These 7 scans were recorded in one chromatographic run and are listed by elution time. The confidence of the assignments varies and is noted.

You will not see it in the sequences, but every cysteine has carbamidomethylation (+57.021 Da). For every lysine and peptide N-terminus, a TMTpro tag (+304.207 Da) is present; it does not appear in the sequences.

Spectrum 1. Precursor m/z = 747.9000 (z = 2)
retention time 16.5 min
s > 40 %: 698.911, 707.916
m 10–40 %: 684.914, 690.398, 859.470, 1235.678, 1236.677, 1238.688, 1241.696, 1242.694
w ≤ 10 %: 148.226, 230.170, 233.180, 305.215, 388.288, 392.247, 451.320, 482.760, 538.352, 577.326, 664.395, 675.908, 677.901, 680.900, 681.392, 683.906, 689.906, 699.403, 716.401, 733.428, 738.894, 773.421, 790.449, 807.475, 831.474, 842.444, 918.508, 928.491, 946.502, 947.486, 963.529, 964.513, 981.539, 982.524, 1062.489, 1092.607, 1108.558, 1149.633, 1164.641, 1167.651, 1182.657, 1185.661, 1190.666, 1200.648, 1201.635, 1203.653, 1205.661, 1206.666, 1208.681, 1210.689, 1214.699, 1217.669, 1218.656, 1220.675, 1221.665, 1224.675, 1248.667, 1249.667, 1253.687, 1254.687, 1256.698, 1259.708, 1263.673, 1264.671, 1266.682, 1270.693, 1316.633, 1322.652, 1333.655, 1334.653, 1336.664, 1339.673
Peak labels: 305.215 (whole tag), 392.247 (b1), 451.320 (y1), 538.352 (y2), 577.326 (b3), 664.395 (y4-H3PO4), 698.911 (precursor-H3PO4 2+), 716.401 (b4-NH3), 733.428 (b4), 738.894 (precursor-H2O 2+), 773.421 (b5-NH3), 790.449 (b5), 859.470 (b6-H3PO4), 946.502 (b7-H3PO4)
First choice: SGQRGS[Phospho]SK, confident, 99%
Share of listed intensity explained: 28% | Precursor neutral mass: 1493.785 Da

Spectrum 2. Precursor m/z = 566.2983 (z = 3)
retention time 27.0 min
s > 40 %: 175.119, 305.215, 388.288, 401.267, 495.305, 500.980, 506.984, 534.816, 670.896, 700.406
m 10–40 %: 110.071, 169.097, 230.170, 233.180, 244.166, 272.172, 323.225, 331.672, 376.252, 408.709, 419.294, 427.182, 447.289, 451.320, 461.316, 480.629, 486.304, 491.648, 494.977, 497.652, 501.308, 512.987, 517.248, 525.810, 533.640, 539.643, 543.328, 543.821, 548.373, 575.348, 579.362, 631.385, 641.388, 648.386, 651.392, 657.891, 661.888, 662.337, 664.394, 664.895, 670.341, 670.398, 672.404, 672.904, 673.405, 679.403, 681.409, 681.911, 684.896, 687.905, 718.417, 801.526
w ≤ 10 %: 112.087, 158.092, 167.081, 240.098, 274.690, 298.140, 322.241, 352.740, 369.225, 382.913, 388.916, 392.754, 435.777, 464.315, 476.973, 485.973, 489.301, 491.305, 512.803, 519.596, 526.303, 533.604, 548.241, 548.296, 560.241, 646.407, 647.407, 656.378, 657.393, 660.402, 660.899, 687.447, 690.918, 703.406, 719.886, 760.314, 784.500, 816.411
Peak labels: 112.087 (imm(R-NH3)), 305.215 (whole tag), 352.740 (y3 2+), 392.754 (y4-NH3 2+), 401.267 (y4 2+), 435.777 (y5-H3PO4 2+), 451.320 (y1), 461.316 (b1), 533.640 (precursor-H3PO4 3+), 631.385 (b3-H3PO4), 687.447 (y3-NH3), 784.500 (y4-NH3), 801.526 (y4)
First choice: RTS[Phospho]S[Phospho]PPRK, possible, 45%; or RT[Phospho]SS[Phospho]PPRK, possible, 45%
Precursor neutral mass: 1695.873 Da

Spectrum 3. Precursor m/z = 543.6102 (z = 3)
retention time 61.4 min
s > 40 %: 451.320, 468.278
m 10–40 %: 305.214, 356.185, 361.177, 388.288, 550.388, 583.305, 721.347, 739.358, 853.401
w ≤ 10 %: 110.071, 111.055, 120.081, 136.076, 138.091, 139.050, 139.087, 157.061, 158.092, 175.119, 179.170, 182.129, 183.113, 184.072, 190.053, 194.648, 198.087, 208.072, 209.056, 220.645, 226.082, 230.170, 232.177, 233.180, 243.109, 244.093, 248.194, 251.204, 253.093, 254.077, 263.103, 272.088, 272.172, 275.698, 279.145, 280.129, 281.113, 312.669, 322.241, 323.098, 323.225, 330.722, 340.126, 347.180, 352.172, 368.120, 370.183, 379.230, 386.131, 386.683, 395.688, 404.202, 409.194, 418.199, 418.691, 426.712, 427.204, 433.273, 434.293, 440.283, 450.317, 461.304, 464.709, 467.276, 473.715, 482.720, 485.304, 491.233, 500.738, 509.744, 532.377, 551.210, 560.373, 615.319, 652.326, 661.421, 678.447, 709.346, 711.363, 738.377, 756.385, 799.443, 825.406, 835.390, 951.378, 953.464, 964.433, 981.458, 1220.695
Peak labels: 136.076 (imm(Y)), 243.109 (int NQ), 275.698 (y2 2+), 305.214 (whole tag), 434.293 (y1-NH3), 440.283 (a1), 451.320 (y1), 468.278 (b1), 532.377 (y2-H2O), 550.388 (y2), 583.305 (b2), 652.326 (b3-H3PO4), 661.421 (y3-NH3), 678.447 (y3), 739.358 (b4-H3PO4), 853.401 (b5-H3PO4), 951.378 (b5), 981.458 (b6-H3PO4)
First choice: YDS[Phospho]SNQVK, probable, 85%; or YDSS[Phospho]NQVK, unlikely, 15%
Share of listed intensity explained: 50% | Precursor neutral mass: 1627.809 Da

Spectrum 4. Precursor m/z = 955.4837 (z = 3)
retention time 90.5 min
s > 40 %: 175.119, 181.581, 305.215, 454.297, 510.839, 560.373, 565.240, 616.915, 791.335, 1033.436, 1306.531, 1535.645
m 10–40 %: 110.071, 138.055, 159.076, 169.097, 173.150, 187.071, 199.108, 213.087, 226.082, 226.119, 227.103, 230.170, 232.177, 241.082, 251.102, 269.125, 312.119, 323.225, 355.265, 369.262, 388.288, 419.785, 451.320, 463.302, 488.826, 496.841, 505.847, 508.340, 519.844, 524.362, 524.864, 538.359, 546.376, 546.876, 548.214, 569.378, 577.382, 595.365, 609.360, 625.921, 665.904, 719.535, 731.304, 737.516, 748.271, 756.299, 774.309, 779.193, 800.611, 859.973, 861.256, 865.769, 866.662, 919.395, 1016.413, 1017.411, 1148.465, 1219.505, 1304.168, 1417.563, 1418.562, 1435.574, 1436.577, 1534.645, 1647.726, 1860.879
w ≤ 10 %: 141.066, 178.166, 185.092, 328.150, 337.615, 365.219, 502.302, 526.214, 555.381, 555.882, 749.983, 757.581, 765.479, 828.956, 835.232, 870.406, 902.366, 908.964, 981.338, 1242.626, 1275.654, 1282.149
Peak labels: 141.066 (int SA-H2O), 159.076 (int SA), 175.119 (y1), 187.071 (int AD), 199.108 (int PE-CO), 226.119 (int QP), 227.103 (int PE), 305.215 (whole tag), 328.150 (int PET), 369.262 (b1 2+), 419.785 (b2 2+), 454.297 (b3-H3PO4 2+), 510.839 (b4-H3PO4 2+), 548.214 (y4-NH3), 560.373 (b5-H3PO4 2+), 565.240 (y4), 609.360 (b5 2+), 616.915 (b6-H3PO4 2+), 665.904 (b6 2+), 737.516 (b1), 774.309 (y6-NH3), 791.335 (y6), 902.366 (y7-NH3), 919.395 (y7), 1016.413 (y8-NH3), 1017.411 (y8-NH3 iso1), 1033.436 (y8), 1148.465 (y9), 1219.505 (y10), 1306.531 (y11), 1417.563 (y12-H2O), 1418.562 (y12-H2O iso1), 1435.574 (y12), 1436.577 (y12 iso1), 1534.645 (y13), 1535.645 (y13 iso1), 1647.726 (y14)
First choice: KTS[Phospho]LVIVESADNQPETCER, confident, 98%
Share of listed intensity explained: 54% | Precursor neutral mass: 2863.429 Da

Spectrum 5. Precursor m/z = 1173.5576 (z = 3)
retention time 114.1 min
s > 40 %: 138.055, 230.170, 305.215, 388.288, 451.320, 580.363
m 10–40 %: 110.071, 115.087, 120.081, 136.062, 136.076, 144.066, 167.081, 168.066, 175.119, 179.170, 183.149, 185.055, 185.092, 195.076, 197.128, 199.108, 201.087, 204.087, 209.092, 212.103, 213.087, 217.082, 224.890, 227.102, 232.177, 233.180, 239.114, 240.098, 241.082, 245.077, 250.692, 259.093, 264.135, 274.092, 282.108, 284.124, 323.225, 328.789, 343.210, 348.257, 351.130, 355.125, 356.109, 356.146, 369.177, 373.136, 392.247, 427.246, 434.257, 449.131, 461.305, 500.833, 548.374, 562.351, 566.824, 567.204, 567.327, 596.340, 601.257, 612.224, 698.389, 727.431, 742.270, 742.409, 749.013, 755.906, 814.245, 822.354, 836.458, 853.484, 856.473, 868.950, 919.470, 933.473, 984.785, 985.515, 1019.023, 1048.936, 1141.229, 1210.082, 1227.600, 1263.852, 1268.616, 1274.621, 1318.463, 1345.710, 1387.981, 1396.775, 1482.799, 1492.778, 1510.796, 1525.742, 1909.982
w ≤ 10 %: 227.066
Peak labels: 120.081 (imm(F)), 305.215 (whole tag), 355.125 (int QDE-H2O), 356.146 (int PEE), 373.136 (int QDE), 392.247 (b1), 427.246 (b5 2+), 451.320 (y1), 562.351 (y2-H2O), 566.824 (b8-H3PO4 2+), 567.327 (b8-H3PO4 2+ iso1), 580.363 (y2), 596.340 (b3), 727.431 (y3), 755.906 (b12-H3PO4 2+), 836.458 (b5-NH3), 853.484 (b5), 856.473 (y4), 868.950 (b14-H3PO4 2+), 933.473 (b15-H3PO4 2+), 985.515 (y5), 1510.796 (b12-H3PO4)
First choice: SFGTRPLS[Phospho]SGFSPEEAQQQDEEFEK, possible, 60%; or SFGTRPLSSGFS[Phospho]PEEAQQQDEEFEK, unlikely, 35%
Precursor neutral mass: 3517.651 Da

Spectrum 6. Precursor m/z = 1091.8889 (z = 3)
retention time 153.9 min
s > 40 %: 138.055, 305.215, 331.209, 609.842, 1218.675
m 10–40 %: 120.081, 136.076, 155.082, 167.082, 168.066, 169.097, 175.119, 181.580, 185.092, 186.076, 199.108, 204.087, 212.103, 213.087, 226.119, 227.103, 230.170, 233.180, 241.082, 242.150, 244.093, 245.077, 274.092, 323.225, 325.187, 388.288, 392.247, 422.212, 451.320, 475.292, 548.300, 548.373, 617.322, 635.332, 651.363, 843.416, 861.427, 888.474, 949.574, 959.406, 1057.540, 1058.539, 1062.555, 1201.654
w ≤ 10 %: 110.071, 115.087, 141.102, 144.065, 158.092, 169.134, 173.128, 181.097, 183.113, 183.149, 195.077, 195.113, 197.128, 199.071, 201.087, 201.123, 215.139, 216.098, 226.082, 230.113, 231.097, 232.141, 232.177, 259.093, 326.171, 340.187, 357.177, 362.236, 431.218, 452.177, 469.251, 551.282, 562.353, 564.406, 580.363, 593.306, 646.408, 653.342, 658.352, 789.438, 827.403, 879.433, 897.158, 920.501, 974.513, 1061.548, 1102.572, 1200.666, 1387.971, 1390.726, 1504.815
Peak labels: 158.092 (y1-NH3), 175.119 (y1), 232.141 (y2), 305.215 (whole tag), 331.209 (y3), 340.187 (int PEL), 357.177 (int LQD), 392.247 (b1), 475.292 (y6 2+), 548.300 (b3-H2O), 609.842 (y9 2+), 635.332 (b4-H3PO4), 658.352 (y10-H2O 2+), 861.427 (b6-H3PO4), 888.474 (int PGDKAD), 949.574 (y6), 959.406 (b6), 974.513 (b7-H3PO4), 1102.572 (b8-H3PO4), 1200.666 (y9-H2O), 1201.654 (y9-NH3), 1218.675 (y9), 1390.726 (y11)
First choice: SSSS[Phospho]PELQTLQDILGDPGDKADVGR, possible, 50%; or SSS[Phospho]SPELQTLQDILGDPGDKADVGR, unlikely, 25%; or SS[Phospho]SSPELQTLQDILGDPGDKADVGR, unlikely, 15%
Precursor neutral mass: 3272.645 Da

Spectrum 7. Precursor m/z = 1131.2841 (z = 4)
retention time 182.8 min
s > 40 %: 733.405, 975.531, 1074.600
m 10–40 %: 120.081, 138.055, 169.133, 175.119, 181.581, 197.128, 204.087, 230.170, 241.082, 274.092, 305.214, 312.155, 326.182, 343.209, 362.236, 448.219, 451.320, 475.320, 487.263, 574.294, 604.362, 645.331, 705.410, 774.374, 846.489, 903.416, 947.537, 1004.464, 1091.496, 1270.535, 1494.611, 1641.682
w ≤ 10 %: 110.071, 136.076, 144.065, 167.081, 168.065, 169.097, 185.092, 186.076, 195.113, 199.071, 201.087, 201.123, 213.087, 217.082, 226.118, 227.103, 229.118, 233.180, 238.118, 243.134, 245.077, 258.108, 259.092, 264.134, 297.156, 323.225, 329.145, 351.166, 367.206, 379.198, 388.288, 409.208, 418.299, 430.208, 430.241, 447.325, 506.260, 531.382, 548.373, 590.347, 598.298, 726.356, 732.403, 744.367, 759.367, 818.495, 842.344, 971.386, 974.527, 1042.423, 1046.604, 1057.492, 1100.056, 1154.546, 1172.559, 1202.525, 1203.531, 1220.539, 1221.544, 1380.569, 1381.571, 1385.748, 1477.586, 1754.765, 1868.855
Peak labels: 120.081 (imm(F)), 167.081 (int PS-H2O), 169.097 (int PA), 169.133 (int VP-CO), 175.119 (y1), 185.092 (int PS), 195.113 (int PP), 197.128 (int VP), 199.071 (int ES-H2O), 201.087 (int EA), 201.123 (int EV-CO), 213.087 (int DP), 217.082 (int ES), 229.118 (int EV), 241.082 (int EE-H2O), 243.134 (int LE), 258.108 (int QE), 259.092 (int EE), 297.156 (int PAQ), 305.214 (whole tag), 312.155 (int PVD), 326.182 (y3-NH3), 329.145 (int AQE), 343.209 (y3), 362.236 (b1), 379.198 (int PPPS), 409.208 (int PVDP), 430.241 (y4), 447.325 (a2), 475.320 (b2), 487.263 (y5), 506.260 (int PVDPP), 574.294 (y6), 604.362 (b3), 645.331 (y7), 705.410 (a4), 733.405 (b4), 774.374 (y8), 818.495 (a5), 846.489 (b5), 903.416 (y9), 947.537 (a6), 975.531 (b6), 1004.464 (y10), 1046.604 (a7), 1074.600 (b7), 1091.496 (y11), 1202.525 (y12-H2O), 1203.531 (y12-H2O iso1), 1220.539 (y12), 1221.544 (y12 iso1), 1380.569 (y13), 1381.571 (y13 iso1), 1385.748 (b10), 1477.586 (y14-NH3), 1494.611 (y14), 1641.682 (y15), 1754.765 (y16)
First choice: GLEELEVPVDPPPSS[Phospho]PAQEALDLLFNCESTEEASGSPAR, likely, 80%; or GLEELEVPVDPPPS[Phospho]SPAQEALDLLFNCESTEEASGSPAR, unlikely, 20%
Precursor neutral mass: 4521.107 Da

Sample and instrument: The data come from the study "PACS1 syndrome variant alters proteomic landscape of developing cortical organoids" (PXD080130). Derived from Homo sapiens. Conditions of this sample: material: cortical organoids. Protease for the digest: trypsin. The spectra come from Orbitrap Fusion Lumos, and fragmentation was by HCD.